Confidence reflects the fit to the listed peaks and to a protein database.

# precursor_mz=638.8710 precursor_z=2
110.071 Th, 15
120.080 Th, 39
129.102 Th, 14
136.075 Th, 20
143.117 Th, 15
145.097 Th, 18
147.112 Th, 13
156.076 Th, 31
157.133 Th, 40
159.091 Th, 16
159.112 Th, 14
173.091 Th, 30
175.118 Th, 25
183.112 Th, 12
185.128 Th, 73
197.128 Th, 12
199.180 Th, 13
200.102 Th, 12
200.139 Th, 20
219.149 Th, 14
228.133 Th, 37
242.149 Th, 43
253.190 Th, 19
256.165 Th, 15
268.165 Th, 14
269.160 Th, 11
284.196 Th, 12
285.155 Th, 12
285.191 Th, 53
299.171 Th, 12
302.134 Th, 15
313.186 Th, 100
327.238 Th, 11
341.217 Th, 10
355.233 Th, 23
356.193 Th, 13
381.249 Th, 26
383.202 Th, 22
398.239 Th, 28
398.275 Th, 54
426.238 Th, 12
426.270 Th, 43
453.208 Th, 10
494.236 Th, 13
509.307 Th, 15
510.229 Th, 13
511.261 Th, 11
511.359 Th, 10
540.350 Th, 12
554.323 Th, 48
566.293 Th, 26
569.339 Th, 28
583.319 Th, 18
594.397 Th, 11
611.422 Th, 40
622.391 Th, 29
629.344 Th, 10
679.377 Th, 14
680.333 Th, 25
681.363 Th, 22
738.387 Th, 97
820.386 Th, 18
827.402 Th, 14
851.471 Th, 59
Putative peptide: IAAGILGGIQNLH 99%
Precursor mass error: -1.9 ppm
Share of listed intensity explained: 53%
Backbone bonds with an ion: 10 of 12
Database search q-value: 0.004
Peptide ends: one end was not made by the enzyme
Order not shown by the fragments: I1-A2, G8-I9
Assigned peaks: 156.076 -> y1, 269.160 -> y2, 383.202 -> y3, 511.261 -> y4, 681.363 -> y6, 738.387 -> y7, 851.471 -> y8, 426.238 -> y8 2+, 185.128 -> b2, 256.165 -> b3, 313.186 -> b4, 426.270 -> b5, 494.236 -> y4-NH3, 157.133 -> a2, 285.191 -> a4, 398.275 -> a5, 200.102 -> internal AAG, 228.133 -> internal LGG, 242.149 -> internal AGI, 284.196 -> internal GIL, 299.171 -> internal GIQ, 341.217 -> internal GILG, 355.233 -> internal AGIL, 356.193 -> internal IQN, 110.071 -> immonium H

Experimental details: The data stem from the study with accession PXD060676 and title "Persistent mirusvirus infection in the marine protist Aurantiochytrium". The sample: organism: Aurantiochytrium limacinum; strain: ATCC MYA-1381. Digestion was done with trypsin. Spectra were acquired by HCD fragmentation; the instrument was Orbitrap Fusion Lumos.